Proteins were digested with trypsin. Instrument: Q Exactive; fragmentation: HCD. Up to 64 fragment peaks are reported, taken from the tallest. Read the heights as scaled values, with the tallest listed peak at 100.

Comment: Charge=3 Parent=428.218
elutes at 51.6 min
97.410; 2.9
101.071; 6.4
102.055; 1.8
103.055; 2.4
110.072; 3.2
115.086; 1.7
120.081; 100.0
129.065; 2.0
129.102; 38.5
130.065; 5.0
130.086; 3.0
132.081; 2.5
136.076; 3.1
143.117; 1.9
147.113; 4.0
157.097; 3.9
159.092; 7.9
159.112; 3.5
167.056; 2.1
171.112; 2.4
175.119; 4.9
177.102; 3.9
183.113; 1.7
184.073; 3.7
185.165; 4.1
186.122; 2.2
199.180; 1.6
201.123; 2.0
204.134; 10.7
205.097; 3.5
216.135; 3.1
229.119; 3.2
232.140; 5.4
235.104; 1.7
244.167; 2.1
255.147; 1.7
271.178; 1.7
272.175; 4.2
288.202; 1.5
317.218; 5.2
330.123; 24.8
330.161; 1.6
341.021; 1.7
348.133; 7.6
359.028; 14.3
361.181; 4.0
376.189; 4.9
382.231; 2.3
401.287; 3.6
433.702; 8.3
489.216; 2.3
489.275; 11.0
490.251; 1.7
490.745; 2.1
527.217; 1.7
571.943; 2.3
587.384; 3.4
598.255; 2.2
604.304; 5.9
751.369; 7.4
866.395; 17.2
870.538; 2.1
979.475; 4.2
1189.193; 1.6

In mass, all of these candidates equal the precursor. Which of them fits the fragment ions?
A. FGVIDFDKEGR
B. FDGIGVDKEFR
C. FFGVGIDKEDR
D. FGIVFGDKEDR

A fits best. b and y ions matched to peaks: 12 for A, 1 for B, 1 for C and 4 for D.

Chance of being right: 99%
Identified fragments:
  120.08 imm F
  129.10 int. GV-CO
  866.40 y7
  489.28 y4
  433.70 y7^2+
  751.37 y6
  604.30 y5
  232.14 y2
  376.19 y6^2+
  175.12 y1
  979.48 y8
  361.18 y3
  177.10 a2
  157.10 int. GV
  205.10 b2
  229.12 int. ID
  201.12 int. ID-CO
  102.06 imm E
  490.25 y8^2+